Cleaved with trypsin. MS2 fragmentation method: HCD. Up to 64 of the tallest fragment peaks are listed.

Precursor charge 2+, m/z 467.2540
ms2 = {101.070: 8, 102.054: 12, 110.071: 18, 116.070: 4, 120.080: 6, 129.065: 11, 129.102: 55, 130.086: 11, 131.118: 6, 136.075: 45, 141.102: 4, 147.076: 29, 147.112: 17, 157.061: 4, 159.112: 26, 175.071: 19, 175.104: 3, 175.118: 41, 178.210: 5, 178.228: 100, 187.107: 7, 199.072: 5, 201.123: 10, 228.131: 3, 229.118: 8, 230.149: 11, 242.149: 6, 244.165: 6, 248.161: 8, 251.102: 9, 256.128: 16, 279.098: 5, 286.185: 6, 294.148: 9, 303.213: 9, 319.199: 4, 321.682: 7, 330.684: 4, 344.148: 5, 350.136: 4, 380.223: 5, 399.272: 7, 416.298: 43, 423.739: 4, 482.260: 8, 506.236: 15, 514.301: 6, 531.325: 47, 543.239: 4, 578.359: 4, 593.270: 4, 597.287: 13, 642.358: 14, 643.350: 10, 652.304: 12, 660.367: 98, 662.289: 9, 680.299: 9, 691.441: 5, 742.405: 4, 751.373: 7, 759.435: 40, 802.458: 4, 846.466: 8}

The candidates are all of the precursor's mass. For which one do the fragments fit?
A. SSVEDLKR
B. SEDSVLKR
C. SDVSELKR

A
Matched b and y ions by option: 11 for A, 5 for B and 5 for C.

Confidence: 0.99
Matched peaks: y1+ 175.118 | y2+ 303.213 | y3+ 416.298 | y4+ 531.325 | y5+ 660.367 | y5++ 330.684 | y6+ 759.435 | y6++ 380.223 | y7+ 846.466 | y7++ 423.739 | b2+ 175.071 | y2-NH3+ 286.185 | y3-NH3+ 399.272 | y4-NH3+ 514.301 | y5-H2O+ 642.358 | y5-H2O++ 321.682 | y6-NH3+ 742.405 | b2-H2O+ 157.061 | b3-H2O+ 256.128 | a2+ 147.076 | internal SV-CO 159.112 | internal SV 187.107 | internal VE-CO 201.123 | internal VE 229.118 | internal VED 344.148 | imm E 102.054